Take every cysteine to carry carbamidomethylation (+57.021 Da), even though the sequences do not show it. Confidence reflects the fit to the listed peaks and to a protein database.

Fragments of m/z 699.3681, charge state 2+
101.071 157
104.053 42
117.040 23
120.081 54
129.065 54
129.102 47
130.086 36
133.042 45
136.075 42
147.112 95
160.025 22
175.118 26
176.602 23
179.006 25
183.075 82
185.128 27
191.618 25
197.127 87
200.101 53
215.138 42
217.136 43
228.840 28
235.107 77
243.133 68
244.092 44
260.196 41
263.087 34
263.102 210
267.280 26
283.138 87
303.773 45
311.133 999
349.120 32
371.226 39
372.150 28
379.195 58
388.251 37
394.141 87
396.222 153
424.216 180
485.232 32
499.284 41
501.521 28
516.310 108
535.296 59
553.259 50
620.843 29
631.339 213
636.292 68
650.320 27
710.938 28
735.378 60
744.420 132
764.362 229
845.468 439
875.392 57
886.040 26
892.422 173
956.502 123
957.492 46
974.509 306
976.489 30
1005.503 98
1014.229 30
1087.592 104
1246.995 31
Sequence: [-17.0265]-QAQIETLDQQLK
Confidence in the match: 0.99
Not ruled out: none close
Theoretical neutral mass: 1396.7198 Da | Explained intensity: 68% | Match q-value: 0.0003 | Protein match: Sorting nexin-2 (LOC116297462, A0A6P8IA27) | Location: 284-295 | Neutral mass: 1396.722 Da | Order not shown by the fragments: Q1-A2
Fragment matches: {"y1": 147.11, "y2": 260.20, "y3": 388.25, "y4": 516.31, "y5": 631.34, "y6": 744.42, "y7": 845.47, "y8": 974.51, "y9": 1087.59, "b2": 183.08, "b3": 311.13, "b4": 424.22, "b5": 553.26, "y1-18": 129.10, "y1-17": 130.09, "y3-17": 371.23, "y4-17": 499.28, "y8-18": 956.50, "y8-17": 957.49, "y9-18^2": 535.30, "b6-18": 636.29, "a3": 283.14, "a4": 396.22, "int(TL-18)": 197.13, "int(AQ)": 200.10, "int(TL)": 215.14, "int(IE)": 243.13, "int(DQ)": 244.09, "int(DQQ)": 372.15, "int(LDQQ)": 485.23, "imm. Q": 101.07}
Probable second peptide in the scan: DFMIQGGDFVNR [z=2] - y1 175.12, b2 263.10, b3 394.14, y5 650.32, y7 764.36, y8 892.42, y9 1005.50

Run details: The origin of the sample is Actinia fragacea. The digest was prepared with trypsin. Source instrument: Q Exactive HF.